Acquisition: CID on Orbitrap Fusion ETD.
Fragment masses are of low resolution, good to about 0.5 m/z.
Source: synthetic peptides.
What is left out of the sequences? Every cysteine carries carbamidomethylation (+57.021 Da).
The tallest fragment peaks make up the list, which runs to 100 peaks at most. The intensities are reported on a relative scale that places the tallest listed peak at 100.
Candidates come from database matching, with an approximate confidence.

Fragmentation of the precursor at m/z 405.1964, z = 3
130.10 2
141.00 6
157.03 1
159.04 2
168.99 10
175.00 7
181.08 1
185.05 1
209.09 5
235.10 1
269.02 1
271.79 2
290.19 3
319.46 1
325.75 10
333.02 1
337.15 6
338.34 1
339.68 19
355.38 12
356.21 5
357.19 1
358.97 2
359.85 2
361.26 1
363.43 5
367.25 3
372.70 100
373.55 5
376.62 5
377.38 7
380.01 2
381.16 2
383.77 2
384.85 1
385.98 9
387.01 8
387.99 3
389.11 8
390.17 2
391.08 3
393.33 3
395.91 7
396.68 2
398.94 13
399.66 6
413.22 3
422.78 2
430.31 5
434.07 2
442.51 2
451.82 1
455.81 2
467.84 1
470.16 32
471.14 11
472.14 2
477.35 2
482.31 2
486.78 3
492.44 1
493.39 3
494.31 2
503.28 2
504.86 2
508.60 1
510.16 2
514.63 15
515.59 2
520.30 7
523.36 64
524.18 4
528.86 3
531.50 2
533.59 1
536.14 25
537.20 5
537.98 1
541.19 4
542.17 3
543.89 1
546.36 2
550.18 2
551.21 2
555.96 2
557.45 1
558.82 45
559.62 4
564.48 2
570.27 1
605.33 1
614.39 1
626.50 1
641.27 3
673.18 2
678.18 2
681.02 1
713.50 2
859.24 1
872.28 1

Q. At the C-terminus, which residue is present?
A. Arginine, R.

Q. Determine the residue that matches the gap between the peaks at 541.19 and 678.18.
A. The gap is 136.99, which matches histidine (H), residue mass 137.06.

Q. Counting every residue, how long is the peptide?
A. Its length is 10 residues.

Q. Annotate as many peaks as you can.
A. y1 at 175.00 | y2 at 290.19 | y3 at 389.11 | y4 at 536.14 | y5 at 673.18 | y6++ at 372.70 | y7++ at 430.31 | y8++ at 523.36 | y9++ at 558.82 | b2 at 168.99 | b4 at 470.16 | b5 at 541.19 | b6 at 678.18 | b6++ at 339.68 | b7++ at 413.22 | b9++ at 520.30 | a2 at 141.00 | y8-NH3++ or y8-H2O++ at 514.63 | y3 13C at 390.17 | b4 13C at 471.14 | y4 13C at 537.20

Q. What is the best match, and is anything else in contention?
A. PAWDAHFVDR
Probability: 99%

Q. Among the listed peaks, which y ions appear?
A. y1, y2, y3, y4, y5, y6, y7, y8 and y9.

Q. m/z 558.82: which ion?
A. The signal at m/z 558.82 corresponds to y9++, namely the last 9 residues (AWDAHFVDR), charge 2+.